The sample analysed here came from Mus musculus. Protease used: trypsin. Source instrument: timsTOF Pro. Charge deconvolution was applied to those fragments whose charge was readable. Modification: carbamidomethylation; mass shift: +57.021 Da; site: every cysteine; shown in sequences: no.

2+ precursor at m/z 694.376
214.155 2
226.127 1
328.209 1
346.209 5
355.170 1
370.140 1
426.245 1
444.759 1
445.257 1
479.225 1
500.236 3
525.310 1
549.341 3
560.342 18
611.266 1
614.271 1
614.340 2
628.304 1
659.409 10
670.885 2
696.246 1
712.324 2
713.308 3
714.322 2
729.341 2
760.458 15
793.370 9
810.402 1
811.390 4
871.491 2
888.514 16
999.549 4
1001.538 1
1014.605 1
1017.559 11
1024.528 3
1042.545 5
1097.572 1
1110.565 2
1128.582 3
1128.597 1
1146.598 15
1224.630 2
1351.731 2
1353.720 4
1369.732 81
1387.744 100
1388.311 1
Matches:
  QIEEQTVK[hydroxyisobutyryl]AQK (0.90)
Intensity explained: 63% | Bond coverage: 7 of 10 | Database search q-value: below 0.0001 | Protein match: Radixin (Rdx, P26043) | Protein positions: 353-363
Peaks accounted for: {"214.155": "a2+", "346.209": "y3+", "444.759": "y7++", "445.257": "y7++ 13C", "500.236": "b4+", "560.342": "y4+", "611.266": "b5-NH3+", "659.409": "y5+", "712.324": "b6-NH3+", "729.341": "b6+", "760.458": "y6+", "810.402": "b7-H2O+", "811.390": "b7-NH3+", "871.491": "y7-NH3+", "888.514": "y7+", "999.549": "y8-H2O+", "1017.559": "y8+", "1024.528": "b8-H2O+", "1042.545": "b8+", "1128.597": "y9-H2O+", "1146.598": "y9+", "1387.744": "p+"}